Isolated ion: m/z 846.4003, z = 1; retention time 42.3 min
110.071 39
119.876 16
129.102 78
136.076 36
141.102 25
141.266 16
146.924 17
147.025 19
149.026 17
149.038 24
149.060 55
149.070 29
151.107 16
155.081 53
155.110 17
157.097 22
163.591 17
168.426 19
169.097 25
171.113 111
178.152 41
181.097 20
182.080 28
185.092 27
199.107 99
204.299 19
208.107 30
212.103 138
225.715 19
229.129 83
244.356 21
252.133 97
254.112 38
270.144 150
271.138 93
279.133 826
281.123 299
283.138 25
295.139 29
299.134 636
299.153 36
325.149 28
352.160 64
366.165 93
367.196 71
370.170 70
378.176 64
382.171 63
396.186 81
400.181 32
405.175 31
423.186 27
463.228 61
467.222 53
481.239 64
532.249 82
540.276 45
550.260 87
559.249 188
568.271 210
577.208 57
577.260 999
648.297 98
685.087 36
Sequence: TPAPGGSPY [secure, 99%]
Monoisotopic mass: 845.3919 Da; Mass error: +1.3 ppm; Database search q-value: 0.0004; Protein: Protein polybromo-1 (PBRM1, Q86U86); Measured neutral mass: 845.393 Da; Order not fixed by the main ion series: T1-P2
Ions assigned: 136.076 immonium Y; 141.102 int PA-CO; 155.081 int PG; 157.097 int SP-CO; 169.097 int PA; 171.113 a2+; 182.080 y1+; 185.092 int SP; 199.107 b2+; 212.103 int PGG; 270.144 b3+; 279.133 y2+; 283.138 int APGG; 299.134 int PGGS; 366.165 y3+; 367.196 b4+; 396.186 int PGGSP; 405.175 y4-H2O+; 423.186 y4+; 463.228 b6-H2O+; 467.222 int PAPGGS; 481.239 b6+; 540.276 a7+; 550.260 b7-H2O+; 559.249 y6-H2O+; 568.271 b7+; 577.260 y6+; 648.297 y7+

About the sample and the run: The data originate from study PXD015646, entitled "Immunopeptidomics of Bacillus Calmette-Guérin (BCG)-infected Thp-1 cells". The peptides were analyzed without enzymatic digestion. The measurements were made on Orbitrap Fusion Lumos.